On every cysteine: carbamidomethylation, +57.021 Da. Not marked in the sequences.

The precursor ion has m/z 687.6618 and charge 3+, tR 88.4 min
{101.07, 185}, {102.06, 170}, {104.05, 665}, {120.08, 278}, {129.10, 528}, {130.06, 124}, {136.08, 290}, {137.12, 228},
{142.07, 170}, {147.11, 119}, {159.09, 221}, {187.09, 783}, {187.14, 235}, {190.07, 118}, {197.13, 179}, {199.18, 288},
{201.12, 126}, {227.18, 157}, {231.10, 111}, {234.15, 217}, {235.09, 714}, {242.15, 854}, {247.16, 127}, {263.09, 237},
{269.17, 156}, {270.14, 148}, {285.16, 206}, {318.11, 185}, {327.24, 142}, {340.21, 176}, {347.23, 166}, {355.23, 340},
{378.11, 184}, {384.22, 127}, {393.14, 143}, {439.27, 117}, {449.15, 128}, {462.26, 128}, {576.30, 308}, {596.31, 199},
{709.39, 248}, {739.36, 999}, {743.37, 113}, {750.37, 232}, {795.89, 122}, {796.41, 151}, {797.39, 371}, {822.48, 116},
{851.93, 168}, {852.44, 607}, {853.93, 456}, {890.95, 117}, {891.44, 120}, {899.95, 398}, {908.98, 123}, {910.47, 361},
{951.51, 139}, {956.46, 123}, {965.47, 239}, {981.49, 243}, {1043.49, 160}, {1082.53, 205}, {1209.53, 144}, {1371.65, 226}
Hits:
* MMDAIKGTMTEIYNDLSK | confident
PTMs: none
Elemental formula: C87H145N21O30S3
Calculated monoisotopic mass: 2059.9628 Da
Precursor mass error: +0.4 ppm
Explained intensity: 50%
Cleavages seen: 15 of 17
Measured neutral mass: 2059.964 Da
Order not shown by the fragments: G7-M9
Fragment assignments:
* 102.06 = immonium E
* 104.05 = immonium M
* 129.10 = y1-H2O
* 136.08 = immonium Y
* 147.11 = y1
* 201.12 = LS internal
* 231.10 = TE internal
* 234.15 = y2
* 235.09 = a2
* 263.09 = b2
* 318.11 = MDA internal
* 347.23 = y3
* 378.11 = b3
* 393.14 = YND internal
* 449.15 = b4
* 462.26 = y4
* 576.30 = y5
* 739.36 = y6
* 750.37 = y13++
* 852.44 = y7
* 890.95 = y16-H2O++
* 891.44 = y16-NH3++
* 899.95 = y16++
* 956.46 = y17-H2O++
* 965.47 = y17++
* 981.49 = y8
* 1082.53 = y9
* 1209.53 = b11
* 1371.65 = y12

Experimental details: Sample: Homo sapiens. Conditions of this sample: extract: whole proteome; method: triplex SILAC (light/medium/heavy), basic reversed-phase fractionation, Q Exactive; silac mix: light DMSO, medium lenalidomide 1 uM, heavy lenalidomide 10 uM; fraction: 01. The digestion used trypsin. How were the ions fragmented? By HCD.